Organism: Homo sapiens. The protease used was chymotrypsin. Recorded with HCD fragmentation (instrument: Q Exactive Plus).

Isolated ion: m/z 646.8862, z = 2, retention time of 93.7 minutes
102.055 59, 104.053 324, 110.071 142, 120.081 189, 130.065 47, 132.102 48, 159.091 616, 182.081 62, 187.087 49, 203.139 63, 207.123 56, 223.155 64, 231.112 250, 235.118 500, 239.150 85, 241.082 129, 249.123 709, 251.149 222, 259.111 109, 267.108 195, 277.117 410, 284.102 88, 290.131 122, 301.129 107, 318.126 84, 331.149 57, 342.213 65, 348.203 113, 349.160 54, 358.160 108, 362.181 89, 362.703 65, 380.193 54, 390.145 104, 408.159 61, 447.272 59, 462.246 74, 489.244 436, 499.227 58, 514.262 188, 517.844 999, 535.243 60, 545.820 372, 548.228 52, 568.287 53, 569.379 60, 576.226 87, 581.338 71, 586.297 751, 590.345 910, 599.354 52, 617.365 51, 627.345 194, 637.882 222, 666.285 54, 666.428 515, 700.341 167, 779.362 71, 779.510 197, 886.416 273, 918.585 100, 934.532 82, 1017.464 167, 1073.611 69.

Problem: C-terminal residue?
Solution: Leucine or isoleucine [L/I].

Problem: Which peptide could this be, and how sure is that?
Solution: [Acetyl]-SEVRLPPLRAL
Probability correct: 99%

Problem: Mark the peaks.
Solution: 132.102 y1 | 203.139 y2 | 569.379 y5 | 666.428 y6 | 779.510 y7 | 517.844 y9(2+) | 358.160 b3 | 514.262 b4 | 627.345 b5 | 362.703 b6(2+) | 934.532 b8 | 545.820 b9(2+) | 581.338 b10(2+) | 342.213 y3-NH3 | 918.585 y8-NH3 | 241.082 b2-H2O | 1073.611 b9-NH3 | 102.055 a1 | 599.354 a5 | 637.882 parent-H2O(2+)
Probable co-eluting peptide: EFMWNPHLGY, 2+, precursor 647.29. Ions: 182.081 y1 | 277.117 b2 | 408.159 b3 | 489.244 y4 | 586.297 y5 | 700.341 y6 | 886.416 y7 | 1017.464 y8